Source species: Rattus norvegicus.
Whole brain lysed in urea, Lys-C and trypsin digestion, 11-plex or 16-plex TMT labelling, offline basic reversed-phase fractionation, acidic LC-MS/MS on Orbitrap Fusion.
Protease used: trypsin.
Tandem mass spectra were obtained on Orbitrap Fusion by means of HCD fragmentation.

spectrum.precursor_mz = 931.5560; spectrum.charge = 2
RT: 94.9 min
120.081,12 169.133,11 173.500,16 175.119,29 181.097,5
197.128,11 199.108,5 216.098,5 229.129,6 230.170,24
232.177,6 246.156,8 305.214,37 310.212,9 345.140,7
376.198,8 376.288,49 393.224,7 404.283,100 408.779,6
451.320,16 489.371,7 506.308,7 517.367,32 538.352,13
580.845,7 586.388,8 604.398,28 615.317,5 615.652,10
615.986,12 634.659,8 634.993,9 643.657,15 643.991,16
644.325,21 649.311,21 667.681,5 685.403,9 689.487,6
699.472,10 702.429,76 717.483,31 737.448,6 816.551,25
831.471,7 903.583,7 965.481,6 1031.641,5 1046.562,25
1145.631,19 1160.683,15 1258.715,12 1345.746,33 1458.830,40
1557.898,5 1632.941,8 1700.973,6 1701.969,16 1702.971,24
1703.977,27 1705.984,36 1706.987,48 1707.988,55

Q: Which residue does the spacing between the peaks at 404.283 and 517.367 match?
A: Gap of 113.084 observed, consistent with residue mass 113.084 for leucine or isoleucine (L/I).

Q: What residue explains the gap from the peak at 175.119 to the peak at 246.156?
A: That is a gap of 71.037, so it matches alanine (A) (residue mass 71.037).

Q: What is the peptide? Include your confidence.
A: (+304.21)-VISLVSQEPVLFAR
Est. probability: 0.99
Runners-up: nothing close

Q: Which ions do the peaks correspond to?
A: b1 404.283, y6 702.429, a1 376.288, y13 1458.830, whole tag 305.214, y12 1345.746, b2 517.367, b4 717.483, y1 175.119, b3 604.398, y9 1046.562, b5 816.551, y10 1145.631, b8 1160.683, y11 1258.715, immonium F 120.081, int PV 197.128, int PV-CO 169.133, b4-H2O 699.472, int PVL 310.212, y6-NH3 685.403, y2 246.156, b3-H2O 586.388, y3-NH3 376.198, int SQE 345.140, y4 506.308, b6 903.583, y7 831.471, y3 393.224, a2 489.371, a4 689.487, y2-NH3 229.129, int SQ 216.098, b7 1031.641

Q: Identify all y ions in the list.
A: y1, y2, y3, y4, y6, y7, y9, y10, y11, y12 and y13.

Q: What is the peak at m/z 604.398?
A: m/z 604.398 is labelled b3, which refers to the first 3 residues (VIS), charge 1+.